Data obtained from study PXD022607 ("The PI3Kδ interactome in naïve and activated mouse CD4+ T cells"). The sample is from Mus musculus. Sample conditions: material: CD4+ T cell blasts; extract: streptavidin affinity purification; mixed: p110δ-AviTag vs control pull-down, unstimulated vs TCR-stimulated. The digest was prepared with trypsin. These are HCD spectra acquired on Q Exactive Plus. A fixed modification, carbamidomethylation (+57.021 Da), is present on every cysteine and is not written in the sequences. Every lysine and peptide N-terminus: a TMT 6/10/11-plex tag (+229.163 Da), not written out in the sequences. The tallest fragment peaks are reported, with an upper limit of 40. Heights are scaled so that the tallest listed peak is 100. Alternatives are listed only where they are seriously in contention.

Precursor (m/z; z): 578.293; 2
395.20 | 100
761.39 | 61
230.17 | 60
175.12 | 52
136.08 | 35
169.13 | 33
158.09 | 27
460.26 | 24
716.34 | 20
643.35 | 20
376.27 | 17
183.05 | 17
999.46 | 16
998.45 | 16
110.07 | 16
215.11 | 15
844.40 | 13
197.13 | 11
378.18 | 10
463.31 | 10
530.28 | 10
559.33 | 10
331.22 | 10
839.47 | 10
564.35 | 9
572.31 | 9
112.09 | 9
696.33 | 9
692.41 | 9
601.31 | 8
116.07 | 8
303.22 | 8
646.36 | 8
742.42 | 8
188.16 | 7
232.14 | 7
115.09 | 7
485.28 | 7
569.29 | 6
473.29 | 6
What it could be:
1) TEVSDYGR	secure
Formula: C46[13C]4H79N12[15N]O18; Cleavages seen: 7 of 7; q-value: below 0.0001; Precursor neutral mass: 1154.571 Da; Order not shown by the fragments: none
Peak assignments:
y1: 175.12
y2: 232.14
y3: 395.20
y6: 696.33
b1: 331.22
b2: 460.26
b3: 559.33
b4: 646.36
b5: 761.39
y1-NH3: 158.09
y2-NH3: 215.11
y3-NH3: 378.18
a1: 303.22
parent-H2O^2+: 569.29
R-NH3 immonium: 112.09
Y immonium: 136.08
intact tag: 230.17